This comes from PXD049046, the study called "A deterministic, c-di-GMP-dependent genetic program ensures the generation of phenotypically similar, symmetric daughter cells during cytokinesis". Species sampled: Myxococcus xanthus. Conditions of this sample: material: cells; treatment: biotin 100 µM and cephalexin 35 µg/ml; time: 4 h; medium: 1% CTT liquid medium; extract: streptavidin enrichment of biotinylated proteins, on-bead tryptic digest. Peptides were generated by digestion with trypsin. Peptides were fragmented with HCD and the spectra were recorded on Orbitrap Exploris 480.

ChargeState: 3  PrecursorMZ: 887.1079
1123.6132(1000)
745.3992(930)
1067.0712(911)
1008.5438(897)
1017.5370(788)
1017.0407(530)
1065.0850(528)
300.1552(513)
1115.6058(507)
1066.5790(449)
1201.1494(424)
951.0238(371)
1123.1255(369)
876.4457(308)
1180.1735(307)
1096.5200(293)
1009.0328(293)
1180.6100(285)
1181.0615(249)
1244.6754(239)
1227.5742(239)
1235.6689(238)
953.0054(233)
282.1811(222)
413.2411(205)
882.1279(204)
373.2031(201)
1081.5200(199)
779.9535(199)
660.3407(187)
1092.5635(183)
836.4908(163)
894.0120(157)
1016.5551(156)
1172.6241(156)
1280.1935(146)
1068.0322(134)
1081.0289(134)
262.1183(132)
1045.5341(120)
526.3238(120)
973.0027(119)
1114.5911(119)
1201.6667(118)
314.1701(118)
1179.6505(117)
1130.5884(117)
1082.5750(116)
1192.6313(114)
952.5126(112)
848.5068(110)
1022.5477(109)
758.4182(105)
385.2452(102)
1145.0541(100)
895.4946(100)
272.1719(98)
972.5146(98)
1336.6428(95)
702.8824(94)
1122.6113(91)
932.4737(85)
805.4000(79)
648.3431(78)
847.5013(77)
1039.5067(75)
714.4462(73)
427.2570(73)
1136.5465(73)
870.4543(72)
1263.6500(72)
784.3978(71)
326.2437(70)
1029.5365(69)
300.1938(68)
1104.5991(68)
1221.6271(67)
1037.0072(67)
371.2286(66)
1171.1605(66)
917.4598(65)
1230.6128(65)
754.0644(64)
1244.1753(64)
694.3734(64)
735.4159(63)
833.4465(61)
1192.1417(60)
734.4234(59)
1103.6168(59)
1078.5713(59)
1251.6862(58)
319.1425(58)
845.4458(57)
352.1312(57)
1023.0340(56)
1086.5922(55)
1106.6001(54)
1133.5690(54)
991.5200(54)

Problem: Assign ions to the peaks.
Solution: 272.17 -> y2 | 648.34 -> y6 | 745.40 -> y7 | 373.20 -> y7 2+ | 876.45 -> y8 | 1039.51 -> y9 | 1096.52 -> y10 | 1227.57 -> y11 | 917.46 -> y16 2+ | 1081.03 -> y19 2+ | 1145.05 -> y20 2+ | 300.19 -> b3 | 371.23 -> b4 | 660.34 -> b12 2+ | 1037.01 -> y18-NH3 2+ | 1136.55 -> y20-NH3 2+ | 282.18 -> b3-H2O

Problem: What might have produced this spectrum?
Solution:
* LSVAQAQQLQHDIMGYMPGFATPR - confident, 99%
Further peaks fit a co-eluting peptide: VAEILVENGRPVEFGQALFRIEVA [z=3] - 300.16 -> b3 | 413.24 -> b4 | 526.32 -> b5 | 734.42 -> y6 | 847.50 -> y7 | 1103.62 -> y10